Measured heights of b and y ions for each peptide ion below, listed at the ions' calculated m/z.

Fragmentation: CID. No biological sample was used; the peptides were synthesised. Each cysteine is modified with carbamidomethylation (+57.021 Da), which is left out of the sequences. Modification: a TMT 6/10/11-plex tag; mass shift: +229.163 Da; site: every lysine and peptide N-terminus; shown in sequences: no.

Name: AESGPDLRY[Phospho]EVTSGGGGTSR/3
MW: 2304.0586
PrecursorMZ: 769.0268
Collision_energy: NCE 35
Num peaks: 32
301.207 3 b1
420.220 1 y4
430.250 8 b2
477.242 2 y5
517.282 5 b3
528.288 4 b8^2
534.263 4 y6
574.303 6 b4
591.284 7 y7
649.803 3 b9^2
671.356 2 b5
678.317 10 y8
703.807 3 y13^2
714.324 17 b10^2
760.349 28 y14^2
779.364 9 y9
786.383 100 b6
814.382 2 b12^2
857.898 2 b13^2
866.389 4 y16^2
878.433 9 y10
886.409 2 b14^2
894.899 3 y17^2
899.467 3 b7
914.919 2 b15^2
938.415 5 y18^2
943.430 3 b16^2
971.941 3 b17^2
1007.475 4 y11
1022.465 1 b18^2
1065.981 3 b19^2
1250.505 3 y12

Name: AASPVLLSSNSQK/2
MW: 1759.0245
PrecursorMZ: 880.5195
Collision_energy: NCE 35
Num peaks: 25
301.207 19 b1
372.244 34 b2
376.276 24 y1
459.276 65 b3
504.334 9 y2
556.329 2 b4
591.366 22 y3
602.859 3 y9^2
651.385 4 y10^2
655.398 47 b5
694.901 3 y11^2
705.409 21 y4
768.482 84 b6
792.441 37 y5
968.598 19 b8
992.557 53 y7
1055.630 4 b9
1105.641 45 y8
1169.673 9 b10
1204.710 8 y9
1256.705 6 b11
1301.763 100 y10
1384.763 13 b12
1388.795 34 y11
1459.832 24 y12

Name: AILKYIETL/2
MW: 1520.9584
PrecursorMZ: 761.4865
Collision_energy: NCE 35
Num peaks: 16
301.207 6 b1
414.291 9 b2
442.820 14 b4^2
524.352 26 b5^2
527.375 6 b3
580.894 48 b6^2
638.340 10 y5
645.415 100 b7^2
695.939 51 b8^2
884.633 4 b4
995.597 8 y6
1047.697 2 b5
1108.682 9 y7
1160.781 2 b6
1221.766 7 y8
1289.823 2 b7

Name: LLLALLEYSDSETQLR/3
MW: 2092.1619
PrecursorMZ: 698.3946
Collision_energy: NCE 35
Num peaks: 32
259.158 1 y4^2
288.203 50 y2
343.254 8 b1
367.196 3 y6^2
416.262 42 y3
424.709 3 y7^2
456.338 11 b2
468.225 4 y8^2
517.309 94 y4
549.757 30 y9^2
569.422 21 b3
614.278 23 y10^2
640.460 49 b4
646.352 44 y5
670.820 100 y11^2
727.362 6 y12^2
733.384 53 y6
753.544 91 b5
762.881 6 y13^2
819.423 3 y14^2
848.411 54 y7
866.628 59 b6
875.965 8 y15^2
935.443 60 y8
995.670 88 b7
1098.506 31 y9
1158.734 17 b8
1227.549 11 y10
1245.766 3 b9
1340.633 1 y11
1360.792 6 b10
1447.825 1 b11

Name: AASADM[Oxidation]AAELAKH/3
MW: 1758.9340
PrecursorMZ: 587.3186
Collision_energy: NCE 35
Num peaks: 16
257.171 3 y2^2
292.690 3 y3^2
349.232 8 y4^2
413.753 3 y5^2
449.271 5 y6^2
513.335 23 y2
530.314 5 b4
558.308 5 y8^2
645.341 10 b5
697.456 10 y4
792.376 8 b6
802.940 100 b12^2
826.498 8 y5
863.413 10 b7
934.450 3 b8
1063.493 5 b9